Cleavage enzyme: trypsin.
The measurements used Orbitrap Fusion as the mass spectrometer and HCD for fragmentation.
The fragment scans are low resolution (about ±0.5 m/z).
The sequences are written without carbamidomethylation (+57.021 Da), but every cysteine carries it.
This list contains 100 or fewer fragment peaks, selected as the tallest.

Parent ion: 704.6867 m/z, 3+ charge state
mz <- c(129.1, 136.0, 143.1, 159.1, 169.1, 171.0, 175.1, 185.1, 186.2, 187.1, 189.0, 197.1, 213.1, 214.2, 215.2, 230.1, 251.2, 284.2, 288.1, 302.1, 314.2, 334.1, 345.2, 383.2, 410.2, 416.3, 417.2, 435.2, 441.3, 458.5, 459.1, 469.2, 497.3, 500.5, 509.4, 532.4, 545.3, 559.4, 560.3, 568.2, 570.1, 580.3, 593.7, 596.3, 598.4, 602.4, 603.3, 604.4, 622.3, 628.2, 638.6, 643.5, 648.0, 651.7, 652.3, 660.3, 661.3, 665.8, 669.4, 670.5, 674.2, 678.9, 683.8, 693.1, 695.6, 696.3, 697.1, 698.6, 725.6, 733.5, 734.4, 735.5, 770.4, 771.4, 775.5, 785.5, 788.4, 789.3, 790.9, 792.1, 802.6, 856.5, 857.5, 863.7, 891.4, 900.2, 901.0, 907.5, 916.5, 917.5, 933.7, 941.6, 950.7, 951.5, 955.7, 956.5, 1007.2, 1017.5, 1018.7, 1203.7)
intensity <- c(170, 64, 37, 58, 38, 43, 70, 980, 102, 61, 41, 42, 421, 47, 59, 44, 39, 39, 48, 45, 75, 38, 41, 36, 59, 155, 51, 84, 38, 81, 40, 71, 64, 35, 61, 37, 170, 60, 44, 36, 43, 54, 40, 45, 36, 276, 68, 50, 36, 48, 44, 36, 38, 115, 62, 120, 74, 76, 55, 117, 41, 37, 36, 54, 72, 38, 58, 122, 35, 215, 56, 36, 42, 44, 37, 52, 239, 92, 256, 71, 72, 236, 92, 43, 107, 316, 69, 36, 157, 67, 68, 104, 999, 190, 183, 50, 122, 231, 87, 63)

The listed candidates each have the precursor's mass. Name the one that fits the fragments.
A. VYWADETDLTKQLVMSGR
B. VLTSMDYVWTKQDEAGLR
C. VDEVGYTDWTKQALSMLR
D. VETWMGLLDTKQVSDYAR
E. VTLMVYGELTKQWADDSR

Selected: B, VLTSMDYVWTKQDEAGLR. Matched b and y ion counts: 3 for A, 23 for B, 9 for C, 5 for D and 7 for E.

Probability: 0.99
Marked peaks: 136.0 -> imm(Y); 159.1 -> imm(W); 175.1 -> y1; 185.1 -> a2; 213.1 -> b2; 288.1 -> y2; 314.2 -> b3; 345.2 -> y3; 383.2 -> b4-H2O; 416.3 -> y4; 417.2 -> y4 isotope; 435.2 -> y11^3+; 509.4 -> y9^2+; 532.4 -> b5; 545.3 -> y5; 602.4 -> y10^2+; 651.7 -> y11^2+; 660.3 -> y6; 698.6 -> p-H2O^3+; 733.5 -> y12^2+; 770.4 -> y7-H2O; 771.4 -> y7-NH3; 788.4 -> y7; 789.3 -> y7 isotope; 790.9 -> y13^2+; 856.5 -> y14^2+; 900.2 -> y15^2+; 916.5 -> y8; 917.5 -> y8 isotope; 941.6 -> y16-H2O^2+; 950.7 -> y16^2+; 1007.2 -> y17^2+; 1017.5 -> y9; 1018.7 -> y9 isotope; 1203.7 -> y10